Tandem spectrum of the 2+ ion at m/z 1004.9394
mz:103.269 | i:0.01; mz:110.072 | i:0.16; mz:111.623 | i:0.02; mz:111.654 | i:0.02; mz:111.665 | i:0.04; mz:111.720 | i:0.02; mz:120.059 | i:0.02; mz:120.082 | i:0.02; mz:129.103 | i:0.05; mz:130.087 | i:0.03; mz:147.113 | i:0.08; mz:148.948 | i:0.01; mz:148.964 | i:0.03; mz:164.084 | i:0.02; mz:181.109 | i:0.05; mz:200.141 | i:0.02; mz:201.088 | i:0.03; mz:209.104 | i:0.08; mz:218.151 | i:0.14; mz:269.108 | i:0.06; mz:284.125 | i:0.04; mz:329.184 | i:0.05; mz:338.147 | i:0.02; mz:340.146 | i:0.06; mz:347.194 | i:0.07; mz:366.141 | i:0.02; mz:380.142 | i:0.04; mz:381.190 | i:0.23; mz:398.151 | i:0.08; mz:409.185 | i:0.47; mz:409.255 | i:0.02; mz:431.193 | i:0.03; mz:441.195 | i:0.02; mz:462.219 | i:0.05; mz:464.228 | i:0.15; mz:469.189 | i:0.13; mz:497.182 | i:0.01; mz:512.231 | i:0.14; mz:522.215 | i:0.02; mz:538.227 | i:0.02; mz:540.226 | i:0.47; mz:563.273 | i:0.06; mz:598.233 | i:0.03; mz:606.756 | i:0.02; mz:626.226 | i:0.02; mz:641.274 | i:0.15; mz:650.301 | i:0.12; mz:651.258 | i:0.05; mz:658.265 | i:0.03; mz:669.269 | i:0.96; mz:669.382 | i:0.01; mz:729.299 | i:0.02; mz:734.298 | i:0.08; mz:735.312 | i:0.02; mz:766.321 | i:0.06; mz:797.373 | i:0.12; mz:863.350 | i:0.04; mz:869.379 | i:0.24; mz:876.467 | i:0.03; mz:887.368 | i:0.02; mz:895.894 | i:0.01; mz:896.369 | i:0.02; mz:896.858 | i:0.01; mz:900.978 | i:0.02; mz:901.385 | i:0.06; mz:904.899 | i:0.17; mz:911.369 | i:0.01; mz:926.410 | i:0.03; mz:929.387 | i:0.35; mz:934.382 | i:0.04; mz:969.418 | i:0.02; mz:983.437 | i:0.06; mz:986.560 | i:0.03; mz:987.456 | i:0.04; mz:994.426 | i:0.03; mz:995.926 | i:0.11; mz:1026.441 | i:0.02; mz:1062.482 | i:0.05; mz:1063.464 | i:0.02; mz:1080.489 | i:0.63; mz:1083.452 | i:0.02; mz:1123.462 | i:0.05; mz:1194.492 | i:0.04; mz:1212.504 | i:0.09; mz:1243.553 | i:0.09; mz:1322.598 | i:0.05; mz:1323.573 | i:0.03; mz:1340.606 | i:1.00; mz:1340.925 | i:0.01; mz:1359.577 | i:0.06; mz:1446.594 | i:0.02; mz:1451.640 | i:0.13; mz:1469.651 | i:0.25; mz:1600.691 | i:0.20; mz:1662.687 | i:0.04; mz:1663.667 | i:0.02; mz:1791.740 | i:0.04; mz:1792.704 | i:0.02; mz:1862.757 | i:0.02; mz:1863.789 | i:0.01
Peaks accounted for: 110.07: Imm-H; 120.08: Imm-F; 129.10: y1-H2O; 130.09: y1-NH3; 147.11: y1; 181.11: int. AH-CO; 200.14: y2-H2O; 201.09: b2; 209.10: int. AH; 218.15: y2; 269.11: int. HM; 284.13: int. PGE; 329.18: y3-H2O; 338.15: int. EAH; 340.15: int. AHM; 347.19: y3; 380.14: int. HME-H2O; 381.19: a4; 398.15: int. HME; 409.19: b4; 431.19: int. PGEF; 462.22: y4; 469.19: int. EAHM; 512.23: a5; 522.22: b5-H2O; 540.23: b5; 563.27: y5; 606.76: b11 2+; 641.27: a6; 650.30: y6; 651.26: b6-H2O; 669.27: b6; 766.32: b7; 797.37: y7; 869.38: y15 2+; 887.37: b16-H2O 2+; 895.89: y16-H2O 2+; 896.37: b16 2+; 901.39: a8; 904.90: y16 2+; 911.37: b8-H2O; 926.41: y8; 929.39: b8; 969.42: y17 2+; 983.44: y9; 995.93: parent-H2O 2+; 1026.44: b9; 1062.48: y10-H2O; 1063.46: y10-NH3; 1080.49: y10; 1083.45: b10; 1194.49: b11-H2O; 1212.50: b11; 1243.55: y11; 1322.60: y12-H2O; 1323.57: y12-NH3; 1340.61: y12; 1359.58: b12; 1446.59: b13; 1451.64: y13-H2O; 1469.65: y13; 1600.69: y14; 1662.69: b15; 1791.74: b16; 1862.76: b17
Sequence: AEAHMEPYPGEFSTDEAK (secure, 99%)
Monoisotopic mass: 2007.8520 Da; Bonds covered: 17 of 17; Protein's organism: Nitratidesulfovibrio vulgaris; Observed mass: 2007.864 Da

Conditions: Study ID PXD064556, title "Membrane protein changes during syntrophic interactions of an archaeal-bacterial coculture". The study's record names Nitratidesulfovibrio vulgaris str. Hildenborough and Methanococcus maripaludis S2. Recorded for this sample: material: whole cells; medium: CCMA medium, anaerobic, 37 °C; time: stationary phase. Enzyme: trypsin. Recorded with HCD fragmentation (instrument: Orbitrap Exploris 480).